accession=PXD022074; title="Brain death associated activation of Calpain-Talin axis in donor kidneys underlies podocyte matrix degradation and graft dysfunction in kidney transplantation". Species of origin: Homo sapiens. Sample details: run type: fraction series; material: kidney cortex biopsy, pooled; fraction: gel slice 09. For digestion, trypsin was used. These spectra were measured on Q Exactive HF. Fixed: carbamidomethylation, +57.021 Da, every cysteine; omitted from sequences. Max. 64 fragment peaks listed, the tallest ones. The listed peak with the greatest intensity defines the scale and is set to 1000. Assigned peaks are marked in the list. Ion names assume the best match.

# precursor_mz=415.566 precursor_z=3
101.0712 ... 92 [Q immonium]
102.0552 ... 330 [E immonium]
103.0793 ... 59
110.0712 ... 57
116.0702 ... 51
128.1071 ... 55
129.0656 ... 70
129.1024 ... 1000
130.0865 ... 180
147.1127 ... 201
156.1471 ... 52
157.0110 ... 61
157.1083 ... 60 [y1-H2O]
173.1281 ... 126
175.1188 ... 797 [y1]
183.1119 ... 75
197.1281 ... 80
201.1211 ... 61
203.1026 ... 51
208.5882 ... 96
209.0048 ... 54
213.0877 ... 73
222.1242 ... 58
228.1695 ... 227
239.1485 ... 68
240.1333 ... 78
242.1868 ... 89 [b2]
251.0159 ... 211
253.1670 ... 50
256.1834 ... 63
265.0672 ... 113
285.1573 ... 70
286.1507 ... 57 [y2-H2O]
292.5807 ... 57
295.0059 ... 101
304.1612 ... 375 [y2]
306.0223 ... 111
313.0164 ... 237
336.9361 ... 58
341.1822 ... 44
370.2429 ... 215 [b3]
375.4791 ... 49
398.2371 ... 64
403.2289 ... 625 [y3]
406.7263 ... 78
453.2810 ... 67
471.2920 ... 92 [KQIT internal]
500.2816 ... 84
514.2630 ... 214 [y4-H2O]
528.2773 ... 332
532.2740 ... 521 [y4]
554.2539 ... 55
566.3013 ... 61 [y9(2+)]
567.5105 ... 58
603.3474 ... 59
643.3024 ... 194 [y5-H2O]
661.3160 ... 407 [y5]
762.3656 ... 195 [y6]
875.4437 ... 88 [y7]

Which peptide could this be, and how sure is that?
IKQITEEVER (confidence 99%)

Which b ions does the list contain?
b2 and b3.

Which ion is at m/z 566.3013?
The ion y9(2+) accounts for m/z 566.3013: the last 9 residues (KQITEEVER), charge 2+.

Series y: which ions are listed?
y1, y2, y3, y4, y5, y6, y7 and y9.